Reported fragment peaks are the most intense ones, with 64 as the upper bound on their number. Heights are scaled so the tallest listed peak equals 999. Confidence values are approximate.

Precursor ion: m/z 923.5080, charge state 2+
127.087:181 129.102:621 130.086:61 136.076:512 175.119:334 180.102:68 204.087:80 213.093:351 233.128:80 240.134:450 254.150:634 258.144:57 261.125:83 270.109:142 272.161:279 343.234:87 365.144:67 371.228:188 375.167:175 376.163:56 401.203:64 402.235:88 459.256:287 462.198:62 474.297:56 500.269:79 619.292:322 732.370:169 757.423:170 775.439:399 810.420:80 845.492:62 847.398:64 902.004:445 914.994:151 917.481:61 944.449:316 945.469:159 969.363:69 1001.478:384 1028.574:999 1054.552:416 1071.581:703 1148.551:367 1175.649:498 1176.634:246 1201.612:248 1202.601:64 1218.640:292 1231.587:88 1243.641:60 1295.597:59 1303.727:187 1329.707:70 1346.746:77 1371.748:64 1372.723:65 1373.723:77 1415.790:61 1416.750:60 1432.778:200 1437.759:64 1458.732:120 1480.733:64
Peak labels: 175.12 y1 +R | 474.30 y4 +ISV | 845.49 y7 +AK(+43.01)E | 1071.58 y9 +PE | 1218.64 y10 +F | 1346.75 y11 +K | 272.16 b3 +ASL | 371.23 b4 +V | 500.27 b5 +E | 775.44 b7 +KF | 1372.72 b12 | 1201.61 y10-NH3 | 1329.71 y11-NH3 | 1458.73 y12-NH3 | 254.15 b3-H2O | 757.42 b7-H2O | 1054.55 b10-H2O | 343.23 a4 | 914.99 precursor-NH3²⁺ | 1373.72 b12 M+1
Assignment: ASLVEKFPEAK(+43.01)EISVR
Confidence: 75%
Also possible: none found

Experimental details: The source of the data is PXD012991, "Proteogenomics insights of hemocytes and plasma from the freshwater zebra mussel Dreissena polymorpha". Taxonomy: Dreissena polymorpha. The digesting enzyme was trypsin. Note that the instrument was Q Exactive.